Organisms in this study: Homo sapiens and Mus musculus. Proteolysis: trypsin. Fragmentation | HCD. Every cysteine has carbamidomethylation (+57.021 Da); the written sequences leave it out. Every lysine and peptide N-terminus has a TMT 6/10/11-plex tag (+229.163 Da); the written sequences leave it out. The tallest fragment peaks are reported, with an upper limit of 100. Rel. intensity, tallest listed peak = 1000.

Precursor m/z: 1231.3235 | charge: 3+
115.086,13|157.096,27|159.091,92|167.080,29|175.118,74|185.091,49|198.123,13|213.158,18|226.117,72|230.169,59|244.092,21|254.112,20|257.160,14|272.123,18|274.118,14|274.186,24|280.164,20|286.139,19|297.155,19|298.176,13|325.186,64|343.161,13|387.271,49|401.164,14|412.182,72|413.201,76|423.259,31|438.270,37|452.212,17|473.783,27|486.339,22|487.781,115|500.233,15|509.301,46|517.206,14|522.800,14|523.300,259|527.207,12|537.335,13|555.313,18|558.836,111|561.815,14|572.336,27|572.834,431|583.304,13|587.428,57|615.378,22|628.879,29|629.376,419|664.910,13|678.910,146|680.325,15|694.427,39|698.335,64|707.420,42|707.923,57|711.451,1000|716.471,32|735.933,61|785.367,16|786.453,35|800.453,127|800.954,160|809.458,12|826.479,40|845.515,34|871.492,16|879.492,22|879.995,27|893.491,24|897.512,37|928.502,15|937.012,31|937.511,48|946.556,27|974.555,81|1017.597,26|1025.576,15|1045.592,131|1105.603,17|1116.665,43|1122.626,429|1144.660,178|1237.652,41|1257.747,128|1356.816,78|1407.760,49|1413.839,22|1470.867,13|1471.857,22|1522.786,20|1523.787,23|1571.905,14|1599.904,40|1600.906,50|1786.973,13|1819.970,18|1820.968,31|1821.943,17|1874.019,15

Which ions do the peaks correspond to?
175.118 y(1) +R
274.186 y(2) +V
387.271 y(3) +L
486.339 y(4) +V
711.451 y(6) +PQ
826.479 y(7) +D
897.512 y(8) +A
1025.576 y(9) +Q
1122.626 y(10) +P
561.815 y(10) 2+
1237.652 y(11) +D
1407.760 y(13) +GL
1522.786 y(14) +D
1819.970 y(17) +PSL
587.428 b(1) +K
716.471 b(2) +E
845.515 b(3) +E
423.259 b(3) 2+
974.555 b(4) +E
487.781 b(4) 2+
1045.592 b(5) +A
523.300 b(5) 2+
1144.660 b(6) +V
572.834 b(6) 2+
1257.747 b(7) +L
629.376 b(7) 2+
1356.816 b(8) +V
678.910 b(8) 2+
1413.839 b(9) +G
707.420 b(9) 2+
1470.867 b(10) +G
735.933 b(10) 2+
1599.904 b(11) +E
800.453 b(11) 2+
893.491 b(12) 2+ +W
937.012 b(13) 2+ +S
257.160 y(2)-NH3
694.427 y(6)-NH3
809.458 y(7)-NH3
1105.603 y(10)-NH3
928.502 b(13)-NH3 2+
946.556 a(4)
1017.597 a(5)
1116.665 a(6)
1571.905 a(11)
157.096 internal-VG
167.080 internal-SP-H2O
185.091 internal-SP
198.123 internal-PQ-CO
213.158 internal-VL
226.117 internal-PQ
244.092 internal-GGE
254.112 internal-SPS-H2O
272.123 internal-SPS
274.118 internal-WS
280.164 internal-PSL-H2O
286.139 internal-LDG
297.155 internal-PQA
298.176 internal-PSL
325.186 internal-PQV
343.161 internal-VGGE
401.164 internal-DGLD
412.182 internal-DPQA
413.201 internal-PSLD
438.270 internal-PQVL
537.335 internal-PQVLV
159.091 imm. W
230.169 whole tag
707.923 b(9) 2+ M+1
800.954 b(11) 2+ M+1
937.511 b(13) 2+ M+1
1523.787 y(14) M+1
1600.906 b(11) M+1
1820.968 y(17) M+1

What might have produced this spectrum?
KEEEAVLVGGEWSPSLDGLDPQADPQVLVR (high)

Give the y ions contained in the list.
y1, y2, y3, y4, y6, y7, y8, y9, y10, y11, y13, y14 and y17.

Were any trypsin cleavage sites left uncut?
Missed cleavage count: 1; located after K1.

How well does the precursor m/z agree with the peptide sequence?
Taking 1231.3243 as the calculated m/z, the error equals -0.6 ppm.

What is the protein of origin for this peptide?
Cell cycle and apoptosis regulator protein 2 (CCAR2, Q8N163, Homo sapiens), residues 353 to 382 (other genes whose proteins hold it: 1).